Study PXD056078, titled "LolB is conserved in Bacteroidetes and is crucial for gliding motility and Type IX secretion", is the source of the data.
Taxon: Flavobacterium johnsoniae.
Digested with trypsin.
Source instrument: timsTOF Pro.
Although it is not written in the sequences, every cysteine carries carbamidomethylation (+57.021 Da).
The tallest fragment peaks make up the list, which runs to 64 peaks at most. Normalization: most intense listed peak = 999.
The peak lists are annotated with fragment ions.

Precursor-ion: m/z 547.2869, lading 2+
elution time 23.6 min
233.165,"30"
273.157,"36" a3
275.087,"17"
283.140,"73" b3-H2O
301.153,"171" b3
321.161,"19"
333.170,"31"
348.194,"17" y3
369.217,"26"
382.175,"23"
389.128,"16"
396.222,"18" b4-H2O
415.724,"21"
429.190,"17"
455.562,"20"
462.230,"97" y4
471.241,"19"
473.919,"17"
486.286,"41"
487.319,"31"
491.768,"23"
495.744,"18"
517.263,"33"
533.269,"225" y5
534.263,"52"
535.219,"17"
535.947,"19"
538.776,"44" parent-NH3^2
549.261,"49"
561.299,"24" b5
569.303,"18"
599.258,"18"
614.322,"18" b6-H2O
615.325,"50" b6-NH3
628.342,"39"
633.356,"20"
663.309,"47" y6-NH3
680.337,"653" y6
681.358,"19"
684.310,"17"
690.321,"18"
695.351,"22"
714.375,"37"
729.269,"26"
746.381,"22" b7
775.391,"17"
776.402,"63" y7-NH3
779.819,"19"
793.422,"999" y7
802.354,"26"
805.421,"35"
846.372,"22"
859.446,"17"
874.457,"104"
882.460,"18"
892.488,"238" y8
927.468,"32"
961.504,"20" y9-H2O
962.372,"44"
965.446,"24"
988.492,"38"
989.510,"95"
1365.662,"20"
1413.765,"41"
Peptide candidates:
#1 NSVLFANSNK - 99%
Mods: none; Mass error: +2.6 ppm; Explained intensity: 68%; Backbone bonds with an ion: 6 of 9; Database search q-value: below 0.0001; Order not shown by the fragments: N1-S2, S8-K10